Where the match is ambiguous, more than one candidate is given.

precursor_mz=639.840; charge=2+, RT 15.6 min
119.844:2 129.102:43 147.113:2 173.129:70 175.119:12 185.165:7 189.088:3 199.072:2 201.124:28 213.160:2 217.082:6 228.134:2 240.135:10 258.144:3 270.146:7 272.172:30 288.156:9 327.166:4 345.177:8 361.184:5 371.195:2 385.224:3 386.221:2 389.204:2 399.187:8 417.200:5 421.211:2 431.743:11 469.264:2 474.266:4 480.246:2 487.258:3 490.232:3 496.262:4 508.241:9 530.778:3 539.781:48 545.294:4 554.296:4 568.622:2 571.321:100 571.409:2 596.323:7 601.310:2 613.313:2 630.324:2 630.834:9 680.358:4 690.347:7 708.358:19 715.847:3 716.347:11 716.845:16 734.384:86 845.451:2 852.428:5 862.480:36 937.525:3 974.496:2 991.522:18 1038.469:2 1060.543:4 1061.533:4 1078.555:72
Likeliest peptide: SISEKYPLGER - 0.99
Molecular formula: C56H91N15O19
Calculated monoisotopic mass: 1277.6616 Da
Explained intensity: 81%
Backbone bonds with an ion: 9 of 10
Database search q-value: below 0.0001
Peaks accounted for: y1 = 175.12, y3 = 361.18, y4 = 474.27, y5 = 571.32, y6 = 734.38, y7 = 862.48, y7^2 = 431.74, y8 = 991.52, y8^2 = 496.26, y9 = 1078.56, y9^2 = 539.78, y10^2 = 596.32, b2 = 201.12, b3 = 288.16, b4 = 417.20, b5 = 545.29, b6 = 708.36, y5-NH3 = 554.30, y7-NH3 = 845.45, y8-NH3 = 974.50, y8-H2O^2 = 487.26, y9-H2O = 1060.54, y9-NH3 = 1061.53, y9-H2O^2 = 530.78, b3-H2O = 270.15, b4-H2O = 399.19, b6-H2O = 690.35, a2 = 173.13, a4 = 389.20, a6 = 680.36, prec-H2O^2 = 630.83, internal SE-CO = 189.09, internal SE-H2O = 199.07, internal SE = 217.08, internal EK-H2O = 240.14, internal EK = 258.14, internal SEK-H2O = 327.17, internal SEK = 345.18, internal EKY = 421.21, internal SEKY = 508.24

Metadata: Organisms in this study: Nitratidesulfovibrio vulgaris str. Hildenborough and Methanococcus maripaludis S2. Recorded for this sample: treatment: monoculture; material: whole cells; medium: CCMA medium, anaerobic, 37 °C; time: stationary phase. Digestion protease: trypsin. Instrument: Orbitrap Exploris 480; fragmentation: HCD.